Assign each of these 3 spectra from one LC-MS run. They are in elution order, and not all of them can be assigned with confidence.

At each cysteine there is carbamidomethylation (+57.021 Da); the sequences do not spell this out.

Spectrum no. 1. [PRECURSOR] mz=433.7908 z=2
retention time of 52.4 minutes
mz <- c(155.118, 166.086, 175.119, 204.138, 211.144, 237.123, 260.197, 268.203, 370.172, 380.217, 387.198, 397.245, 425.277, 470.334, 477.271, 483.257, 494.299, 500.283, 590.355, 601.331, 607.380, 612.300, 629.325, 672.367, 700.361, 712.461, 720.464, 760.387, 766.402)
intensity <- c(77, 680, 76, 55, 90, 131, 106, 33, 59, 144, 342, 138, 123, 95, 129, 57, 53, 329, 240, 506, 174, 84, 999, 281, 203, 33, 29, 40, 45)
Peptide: LPSVLPLK [0.40]
Peak identities:
- 260.197: y2
- 470.334: y4
- 211.144: b2
- 397.245: b4
- 607.380: b6
- 720.464: b7
- 425.277: p-NH3^2

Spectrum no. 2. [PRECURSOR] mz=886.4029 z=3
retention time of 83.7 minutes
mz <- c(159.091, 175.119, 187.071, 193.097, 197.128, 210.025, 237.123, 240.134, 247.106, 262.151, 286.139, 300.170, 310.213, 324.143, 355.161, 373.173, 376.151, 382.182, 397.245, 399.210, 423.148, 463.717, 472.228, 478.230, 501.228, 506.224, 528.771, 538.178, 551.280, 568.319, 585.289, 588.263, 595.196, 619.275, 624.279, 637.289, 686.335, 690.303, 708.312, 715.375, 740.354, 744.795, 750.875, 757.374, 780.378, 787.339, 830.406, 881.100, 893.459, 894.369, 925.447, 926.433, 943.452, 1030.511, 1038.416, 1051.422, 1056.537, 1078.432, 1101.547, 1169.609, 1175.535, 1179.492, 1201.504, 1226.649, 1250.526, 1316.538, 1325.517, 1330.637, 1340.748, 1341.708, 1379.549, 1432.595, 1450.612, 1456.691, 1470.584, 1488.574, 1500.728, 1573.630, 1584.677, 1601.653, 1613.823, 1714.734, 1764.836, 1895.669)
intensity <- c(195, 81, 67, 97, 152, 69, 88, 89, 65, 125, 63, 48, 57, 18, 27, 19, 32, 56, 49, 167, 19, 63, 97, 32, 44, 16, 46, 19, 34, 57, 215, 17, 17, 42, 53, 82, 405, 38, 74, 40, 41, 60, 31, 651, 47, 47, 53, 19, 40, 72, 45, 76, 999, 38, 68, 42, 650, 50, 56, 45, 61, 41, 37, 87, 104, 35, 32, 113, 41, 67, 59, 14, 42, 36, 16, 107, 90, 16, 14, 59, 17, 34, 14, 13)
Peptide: YTEKDAGESGYDNGIIWATWHSR selected as M+1 [0.90]
Peak identities:
- 175.119: y1
- 262.151: y2
- 399.210: y3
- 585.289: y4
- 686.335: y5
- 757.374: y6
- 943.452: y7
- 472.228: y7^2
- 1056.537: y8
- 528.771: y8^2
- 1169.609: y9
- 1226.649: y10
- 637.289: b5
- 708.312: b6
- 1201.504: b11
- 1316.538: b12
- 382.182: y3-NH3
- 740.354: y6-NH3
- 925.447: y7-H2O
- 926.433: y7-NH3
- 463.717: y7-NH3^2
- 247.106: b2-H2O
- 376.151: b3-H2O
- 619.275: b5-H2O
- 690.303: b6-H2O
- 1470.584: b14-NH3
- 237.123: a2
- 187.071: int(DA)
- 300.170: int(IW)
- 324.143: int(WH)
- 355.161: int(EKD-H2O)
- 373.173: int(EKD)
- 423.148: int(SGYD)
- 159.091: imm. W

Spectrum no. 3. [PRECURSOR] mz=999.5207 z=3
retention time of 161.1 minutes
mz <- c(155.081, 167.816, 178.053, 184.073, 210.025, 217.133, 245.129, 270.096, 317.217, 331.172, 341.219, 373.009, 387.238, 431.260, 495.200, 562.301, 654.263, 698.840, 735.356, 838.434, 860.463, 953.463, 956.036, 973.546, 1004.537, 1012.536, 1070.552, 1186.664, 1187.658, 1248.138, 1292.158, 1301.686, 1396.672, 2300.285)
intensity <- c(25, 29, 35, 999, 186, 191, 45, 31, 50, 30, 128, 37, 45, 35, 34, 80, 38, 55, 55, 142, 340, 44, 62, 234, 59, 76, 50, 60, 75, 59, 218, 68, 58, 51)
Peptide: LGPFSNELDNPLREIDNVIGQLMNGLK [0.90]
Peak identities:
- 317.217: y3
- 431.260: y4
- 562.301: y5
- 860.463: y8
- 973.546: y9
- 1186.664: y11
- 1301.686: y12
- 1012.536: y18^2
- 1248.138: y22^2
- 1187.658: y11 M+1

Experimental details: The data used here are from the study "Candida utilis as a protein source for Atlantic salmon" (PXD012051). Organism(s): Salmo salar. Experimental condition: material: blood plasma. Protein digestion was performed with trypsin. Mass spectrometer: Q Exactive.